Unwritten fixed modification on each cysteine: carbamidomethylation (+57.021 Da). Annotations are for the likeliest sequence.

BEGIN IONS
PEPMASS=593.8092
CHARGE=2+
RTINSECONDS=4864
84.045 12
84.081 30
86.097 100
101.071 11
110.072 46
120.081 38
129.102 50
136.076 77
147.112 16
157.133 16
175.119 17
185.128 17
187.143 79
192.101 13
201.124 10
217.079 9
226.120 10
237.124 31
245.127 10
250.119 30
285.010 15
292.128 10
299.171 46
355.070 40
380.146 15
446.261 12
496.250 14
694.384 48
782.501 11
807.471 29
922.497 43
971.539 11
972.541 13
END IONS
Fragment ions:
86.097  imm(L/I)
136.076  imm(Y)
175.119  y1
237.124  a2
380.146  b3
496.250  y4
694.384  y6
807.471  y7
922.497  y8
Best candidate: YTDLVVASYR, probability 0.99
Formula: C54H83N13O17
Monoisotopic mass: 1185.6030 Da
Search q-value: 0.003
Precursor neutral mass: 1185.604 Da
Specificity: one end was not made by the enzyme

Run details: Digestion protease: trypsin. The spectra were recorded on Q Exactive Plus.